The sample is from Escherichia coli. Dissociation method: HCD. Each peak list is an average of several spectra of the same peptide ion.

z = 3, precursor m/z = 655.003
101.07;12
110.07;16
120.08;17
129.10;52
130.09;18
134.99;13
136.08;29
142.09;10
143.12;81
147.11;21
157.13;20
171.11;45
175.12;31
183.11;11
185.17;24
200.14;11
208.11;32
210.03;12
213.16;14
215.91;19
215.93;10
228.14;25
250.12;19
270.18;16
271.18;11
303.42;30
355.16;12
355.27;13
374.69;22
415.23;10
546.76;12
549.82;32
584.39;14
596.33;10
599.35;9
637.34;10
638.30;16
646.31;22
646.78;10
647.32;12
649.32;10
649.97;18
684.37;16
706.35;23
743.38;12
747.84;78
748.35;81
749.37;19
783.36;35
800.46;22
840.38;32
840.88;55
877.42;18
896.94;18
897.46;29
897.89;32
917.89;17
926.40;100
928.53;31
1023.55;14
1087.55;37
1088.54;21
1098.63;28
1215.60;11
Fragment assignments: 175.12 = y_1 +R | 748.35 = y_6 | 374.69 = y_6^2+ | 877.42 = y_7 +E | 1087.55 = y_9 +PL | 896.94 = y_16^2+ | 171.11 = b_2 +AV | 228.14 = b_3 +G | 684.37 = y_6-64 | 1023.55 = y_9-64 | 143.12 = a_2 | 200.14 = a_3 | 649.32 = precursor-17^3+ | 415.23 = int. SAKQ | 101.07 = imm Q | 136.08 = imm Y | 1088.54 = y_9 isotope
Candidate sequences:
- AVGAYSAKQPLEPM[+15.9949]DITR (0.90)
Molecular formula: C85H139N23O28S
Calculated monoisotopic mass: 1961.9881 Da
Matched intensity: 31%
Bonds covered: 6 of 17
Protein match: Aldehyde reductase YahK (yahK, P75691)
Taxon: Escherichia coli